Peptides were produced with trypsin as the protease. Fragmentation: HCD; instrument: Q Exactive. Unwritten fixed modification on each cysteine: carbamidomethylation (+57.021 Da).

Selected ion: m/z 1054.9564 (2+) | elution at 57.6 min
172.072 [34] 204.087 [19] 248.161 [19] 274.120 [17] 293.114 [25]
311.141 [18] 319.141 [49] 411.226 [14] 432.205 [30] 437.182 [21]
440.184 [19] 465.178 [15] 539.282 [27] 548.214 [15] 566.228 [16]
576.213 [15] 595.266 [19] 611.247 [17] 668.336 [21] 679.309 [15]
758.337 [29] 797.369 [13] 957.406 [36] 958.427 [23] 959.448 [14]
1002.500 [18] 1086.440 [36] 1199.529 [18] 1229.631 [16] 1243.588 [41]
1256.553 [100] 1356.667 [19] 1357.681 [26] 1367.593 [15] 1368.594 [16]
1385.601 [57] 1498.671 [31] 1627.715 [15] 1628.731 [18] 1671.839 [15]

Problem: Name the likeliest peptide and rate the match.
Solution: GNFYEIEGLECEEQYTK - 0.99

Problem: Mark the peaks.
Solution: {"1256.553": "y10", "1385.601": "y11", "319.141": "b3", "957.406": "y7", "1086.440": "y8", "172.072": "b2", "1498.671": "y12", "539.282": "y4", "293.114": "int YE", "668.336": "y5", "440.184": "int FYE", "248.161": "y2", "311.141": "int FY", "1199.529": "y9", "1628.731": "y13 M+1", "611.247": "b5", "1368.594": "y11-H2O M+1", "465.178": "b4-NH3", "1367.593": "y11-H2O", "1627.715": "y13", "411.226": "y3", "797.369": "y6"}

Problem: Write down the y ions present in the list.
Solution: y2, y3, y4, y5, y6, y7, y8, y9, y10, y11, y12 and y13.